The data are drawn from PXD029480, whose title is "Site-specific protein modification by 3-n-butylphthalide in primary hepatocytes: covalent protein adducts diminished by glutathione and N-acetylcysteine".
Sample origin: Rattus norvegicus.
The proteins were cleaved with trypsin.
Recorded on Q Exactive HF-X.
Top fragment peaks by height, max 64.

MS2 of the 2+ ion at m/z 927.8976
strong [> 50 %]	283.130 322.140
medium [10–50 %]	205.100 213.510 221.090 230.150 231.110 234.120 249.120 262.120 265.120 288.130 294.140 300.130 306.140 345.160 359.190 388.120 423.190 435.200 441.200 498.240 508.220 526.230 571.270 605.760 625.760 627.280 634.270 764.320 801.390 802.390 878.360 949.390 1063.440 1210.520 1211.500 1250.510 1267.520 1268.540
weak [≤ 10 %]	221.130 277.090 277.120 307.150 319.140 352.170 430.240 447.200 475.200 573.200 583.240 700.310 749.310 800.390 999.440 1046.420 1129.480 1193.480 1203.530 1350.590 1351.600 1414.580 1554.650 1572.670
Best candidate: TKEEM[Oxidation]ENANFGFTGYT
ID confidence: 99%
Modifications: oxidation on M5; Calculated monoisotopic mass: 1853.7778 Da; Precursor mass error: +1.5 ppm; Backbone bonds with an ion: 10 of 15; Measured neutral mass: 1853.781 Da; Order not fixed by the main ion series: T1-K2, E4-E6, T13-G14, Y15-T16
Peak labels: [(205.10, "int(FG)"), (230.15, "b2"), (262.12, "int(NF)"), (265.12, "y2-H2O"), (283.13, "y2"), (300.13, "int(NAN)"), (319.14, "int(NFG)"), (322.14, "y3-H2O"), (352.17, "int(FGF)"), (359.19, "b3"), (423.19, "y4-H2O"), (441.20, "y4"), (447.20, "int(NANF)"), (475.20, "b8++"), (605.76, "b10++"), (625.76, "b11-NH3++"), (627.28, "y6-H2O"), (634.27, "b11++"), (749.31, "b13-H2O++"), (764.32, "b6"), (878.36, "b7"), (949.39, "b8"), (999.44, "b9-CH4SO"), (1046.42, "b9-NH3"), (1063.44, "b9"), (1193.48, "b10-NH3"), (1203.53, "b11-CH4SO"), (1210.52, "b10"), (1250.51, "b11-NH3"), (1267.52, "b11"), (1414.58, "b12"), (1554.65, "b14-H2O"), (1572.67, "b14")]